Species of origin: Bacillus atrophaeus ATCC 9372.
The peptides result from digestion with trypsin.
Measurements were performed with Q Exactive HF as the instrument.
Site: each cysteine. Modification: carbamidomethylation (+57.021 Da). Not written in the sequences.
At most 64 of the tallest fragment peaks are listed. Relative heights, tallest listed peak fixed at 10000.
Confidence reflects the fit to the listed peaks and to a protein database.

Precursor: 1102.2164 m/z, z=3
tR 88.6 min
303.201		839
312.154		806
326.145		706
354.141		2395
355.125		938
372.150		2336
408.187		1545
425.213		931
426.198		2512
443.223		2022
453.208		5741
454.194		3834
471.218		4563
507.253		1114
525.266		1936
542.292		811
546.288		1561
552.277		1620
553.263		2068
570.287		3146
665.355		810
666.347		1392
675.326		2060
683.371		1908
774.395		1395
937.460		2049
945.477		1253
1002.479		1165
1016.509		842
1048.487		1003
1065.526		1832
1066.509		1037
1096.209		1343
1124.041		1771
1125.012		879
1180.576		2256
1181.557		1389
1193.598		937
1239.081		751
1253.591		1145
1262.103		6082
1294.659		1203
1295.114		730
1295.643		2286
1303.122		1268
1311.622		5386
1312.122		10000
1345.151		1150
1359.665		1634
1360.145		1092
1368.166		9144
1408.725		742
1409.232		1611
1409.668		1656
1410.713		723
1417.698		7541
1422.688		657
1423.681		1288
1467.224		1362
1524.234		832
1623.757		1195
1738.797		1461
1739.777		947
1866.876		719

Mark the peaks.
y(3)	303.201
b(4)-H2O	354.141
b(4)-NH3	355.125
b(4)	372.150
a(5)	443.223
b(5)-H2O	453.208
b(5)-NH3	454.194
b(5)	471.218
a(6)	542.292
y(5)	546.288
b(6)-H2O	552.277
b(6)-NH3	553.263
b(6)	570.287
b(7)-H2O	665.355
b(7)-NH3	666.347
y(6)	675.326
b(7)	683.371
y(7)	774.395
y(8)	937.460
y(17)(2+)	1002.479
y(26)(3+)	1016.509
y(9)-NH3	1048.487
y(9)	1065.526
p-H2O(3+)	1096.209
y(19)(2+)	1124.041
y(20)(2+)	1180.576
y(10)	1193.598
y(21)-NH3(2+)	1253.591
y(21)(2+)	1262.103
y(11)	1294.659
y(22)-NH3(2+)	1303.122
y(22)(2+)	1311.622
y(22)(2+)+i	1312.122
y(23)-NH3(2+)	1359.665
y(23)(2+)	1368.166
y(24)-H2O(2+)	1408.725
y(24)-H2O(2+)+i	1409.232
y(24)(2+)	1417.698
y(12)	1423.681
y(25)(2+)	1467.224
y(26)(2+)	1524.234
y(14)	1623.757
y(15)	1738.797
y(16)	1866.876

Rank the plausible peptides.
EGANVVIVYLNEHKDAEETKQYVENEGVK
Confidence in the match: confident